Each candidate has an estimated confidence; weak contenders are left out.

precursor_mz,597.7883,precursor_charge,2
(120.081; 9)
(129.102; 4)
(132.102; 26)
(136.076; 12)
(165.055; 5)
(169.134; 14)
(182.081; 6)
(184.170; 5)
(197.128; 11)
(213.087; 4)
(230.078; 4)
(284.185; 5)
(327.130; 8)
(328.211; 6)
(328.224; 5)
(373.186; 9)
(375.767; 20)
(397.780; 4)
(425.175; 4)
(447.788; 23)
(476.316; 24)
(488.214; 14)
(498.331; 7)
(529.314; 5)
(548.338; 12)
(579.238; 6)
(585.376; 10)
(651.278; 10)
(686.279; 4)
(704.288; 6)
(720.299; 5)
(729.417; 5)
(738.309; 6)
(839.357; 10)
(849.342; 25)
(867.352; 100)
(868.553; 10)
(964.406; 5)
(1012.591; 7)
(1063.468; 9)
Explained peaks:
  132.102 y1
  328.224 y3
  651.278 b5
  738.309 b6
  867.352 b7
  964.406 b8
  1063.468 b9
  720.299 b6-H2O
  849.342 b7-H2O
  839.357 a7
  169.134 int PV-CO
  197.128 int PV
  373.186 int PFQ
  488.214 int PFQD
  704.288 int PFQDSE
  120.081 immonium F
  136.076 immonium Y
Putative peptide: YPFQDSEPVL
Certainty: 99%
PTMs: none | Theoretical neutral mass: 1193.5605 Da | Precursor mass error: +1.3 ppm | Backbone bonds with an ion: 5 of 9 | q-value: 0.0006 | Organism: Homo sapiens | Precursor neutral mass: 1193.562 Da | Order taken from the database: Y1-D5

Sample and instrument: Sample organism: Homo sapiens. Sample conditions: extract: HLA-I bound peptides (immunoprecipitation). No protease was used to prepare these peptides. Instrument: Orbitrap Fusion Lumos (fragmentation by HCD).